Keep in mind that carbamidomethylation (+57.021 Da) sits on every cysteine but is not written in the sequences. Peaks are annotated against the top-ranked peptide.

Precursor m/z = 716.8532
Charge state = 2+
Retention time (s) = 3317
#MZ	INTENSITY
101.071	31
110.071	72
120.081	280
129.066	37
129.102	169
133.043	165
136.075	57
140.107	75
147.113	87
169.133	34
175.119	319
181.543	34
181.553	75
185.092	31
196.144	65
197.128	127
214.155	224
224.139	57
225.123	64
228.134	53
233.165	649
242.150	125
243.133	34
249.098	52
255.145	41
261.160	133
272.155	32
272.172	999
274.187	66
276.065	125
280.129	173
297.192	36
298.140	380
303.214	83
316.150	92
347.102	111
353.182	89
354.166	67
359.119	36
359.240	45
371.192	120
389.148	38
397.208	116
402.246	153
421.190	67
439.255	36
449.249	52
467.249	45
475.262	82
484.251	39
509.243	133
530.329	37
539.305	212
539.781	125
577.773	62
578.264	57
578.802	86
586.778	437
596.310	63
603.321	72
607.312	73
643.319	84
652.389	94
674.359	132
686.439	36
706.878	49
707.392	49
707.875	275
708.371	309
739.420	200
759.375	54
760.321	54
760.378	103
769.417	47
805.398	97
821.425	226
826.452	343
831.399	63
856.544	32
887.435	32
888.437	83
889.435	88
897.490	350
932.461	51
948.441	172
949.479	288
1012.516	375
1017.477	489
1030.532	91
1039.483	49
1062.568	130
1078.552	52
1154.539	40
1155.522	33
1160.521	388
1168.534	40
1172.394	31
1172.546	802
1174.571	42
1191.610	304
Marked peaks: y1+ (175.119), y2+ (274.187), y3+ (402.246), y4+ (539.305), y5+ (652.389), y6+ (739.420), y7+ (826.452), y8+ (897.490), y8++ (449.249), y9+ (1012.516), y10+ (1172.546), y10++ (586.778), y11++ (643.319), b2+ (261.160), b3+ (421.190), y10-H2O+ (1154.539), y10-NH3+ (1155.522), y10-H2O++ (577.773), y10-NH3++ (578.264), a2+ (233.165), int(CDA) (347.102), int(ICD) (389.148), Imm-Q (101.071), Imm-H (110.071), Imm-F (120.081), Imm-C(cam) (133.043)
Match: FICDASSLHQVR [99%]
Chemical formula: C61H97N19O19S; Backbone bonds with an ion: 11 of 11; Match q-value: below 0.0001; Taxon: Homo sapiens; Measured neutral mass: 1431.692 Da

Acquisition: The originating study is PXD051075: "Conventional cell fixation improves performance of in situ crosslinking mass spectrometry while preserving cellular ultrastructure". Organisms in this study: Escherichia coli and Homo sapiens. Experimental condition: strain: A549; material: cells; treatment: no fixation; dose: 1 mM labeling reagent; time: 30 min labeling; medium: Ham's F-12K with 10% FBS. Proteins were subjected to digestion with trypsin. Fragmentation: HCD; instrument: Orbitrap Eclipse.